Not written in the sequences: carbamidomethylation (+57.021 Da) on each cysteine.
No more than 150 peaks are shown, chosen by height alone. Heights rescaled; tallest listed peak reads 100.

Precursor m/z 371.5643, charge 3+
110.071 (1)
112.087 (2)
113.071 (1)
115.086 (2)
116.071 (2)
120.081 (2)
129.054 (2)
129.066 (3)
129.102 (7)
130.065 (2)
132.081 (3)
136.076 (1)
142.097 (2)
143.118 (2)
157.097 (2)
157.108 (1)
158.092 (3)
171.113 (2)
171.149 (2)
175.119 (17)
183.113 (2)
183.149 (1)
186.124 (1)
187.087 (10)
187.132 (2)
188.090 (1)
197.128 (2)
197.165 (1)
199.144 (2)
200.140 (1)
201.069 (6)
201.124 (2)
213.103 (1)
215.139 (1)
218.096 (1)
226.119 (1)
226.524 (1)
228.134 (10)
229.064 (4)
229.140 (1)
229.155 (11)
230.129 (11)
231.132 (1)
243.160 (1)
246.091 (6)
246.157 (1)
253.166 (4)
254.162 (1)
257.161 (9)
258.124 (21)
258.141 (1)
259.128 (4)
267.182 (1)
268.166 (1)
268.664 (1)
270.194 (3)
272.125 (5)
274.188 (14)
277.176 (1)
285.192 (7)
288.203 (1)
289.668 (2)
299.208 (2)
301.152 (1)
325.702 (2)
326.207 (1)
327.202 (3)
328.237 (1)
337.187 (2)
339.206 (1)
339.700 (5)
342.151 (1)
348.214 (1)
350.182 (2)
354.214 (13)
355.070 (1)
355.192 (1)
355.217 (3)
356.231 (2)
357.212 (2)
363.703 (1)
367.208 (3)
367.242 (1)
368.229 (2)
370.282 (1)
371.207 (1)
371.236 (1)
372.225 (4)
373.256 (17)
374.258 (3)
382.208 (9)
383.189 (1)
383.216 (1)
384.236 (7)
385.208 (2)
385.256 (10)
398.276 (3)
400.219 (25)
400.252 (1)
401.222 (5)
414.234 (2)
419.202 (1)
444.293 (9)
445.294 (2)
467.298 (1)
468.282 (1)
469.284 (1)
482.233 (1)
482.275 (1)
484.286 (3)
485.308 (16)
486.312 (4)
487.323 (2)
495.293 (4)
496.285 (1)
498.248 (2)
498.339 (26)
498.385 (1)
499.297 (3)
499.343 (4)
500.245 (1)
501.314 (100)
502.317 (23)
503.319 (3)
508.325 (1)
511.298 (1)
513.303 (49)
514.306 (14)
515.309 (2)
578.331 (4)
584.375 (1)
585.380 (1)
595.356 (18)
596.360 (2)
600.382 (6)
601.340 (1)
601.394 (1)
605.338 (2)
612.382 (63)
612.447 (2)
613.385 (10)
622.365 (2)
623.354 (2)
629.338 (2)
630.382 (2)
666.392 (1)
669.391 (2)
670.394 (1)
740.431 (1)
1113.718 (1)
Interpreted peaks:
* 175.12 = y1+
* 274.19 = y2+
* 373.26 = y3+
* 187.13 = y3++
* 444.29 = y4+
* 501.31 = y5+
* 600.38 = y6+
* 186.12 = b2+
* 285.19 = b3+
* 400.22 = b4+
* 513.30 = b5+
* 669.39 = b7+
* 740.43 = b8+
* 157.11 = y1-H2O+
* 158.09 = y1-NH3+
* 257.16 = y2-NH3+
* 356.23 = y3-NH3+
* 484.29 = y5-NH3+
* 267.18 = b3-H2O+
* 268.17 = b3-NH3+
* 382.21 = b4-H2O+
* 383.19 = b4-NH3+
* 495.29 = b5-H2O+
* 372.23 = a4+
* 485.31 = a5+
* 129.07 = int(GA)
* 129.10 = int(GV-CO)
* 143.12 = int(AV-CO)
* 157.10 = int(GV)
* 171.11 = int(AV)
* 171.15 = int(VV-CO)
* 199.14 = int(VV)
* 228.13 = int(VGA)
* 272.13 = int(GVD)
* 327.20 = int(VGAV)
* 385.21 = int(GVDI)
* 112.09 = immonium R-NH3
* 229.14 = int(VGA) isotope
* 374.26 = y3+ isotope
* 383.22 = b4-H2O+ isotope
* 401.22 = b4+ isotope
* 445.29 = y4+ isotope
* 486.31 = a5+ isotope
* 502.32 = y5+ isotope
* 503.32 = y5+ 2nd isotope
* 514.31 = b5+ isotope
* 515.31 = b5+ 2nd isotope
* 670.39 = b7+ isotope
Best hit: KGVDIVGAVVR [near certain, 99%]
Formula: C49H89N15O14; Mass error: -0.2 ppm; Explained intensity: 53%; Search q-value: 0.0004; Observed mass: 1111.671 Da; Order not fixed by the main ion series: K1-G2

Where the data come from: The peptides come from proteins digested with trypsin. Spectra were acquired by HCD fragmentation; the instrument was Orbitrap Exploris 480.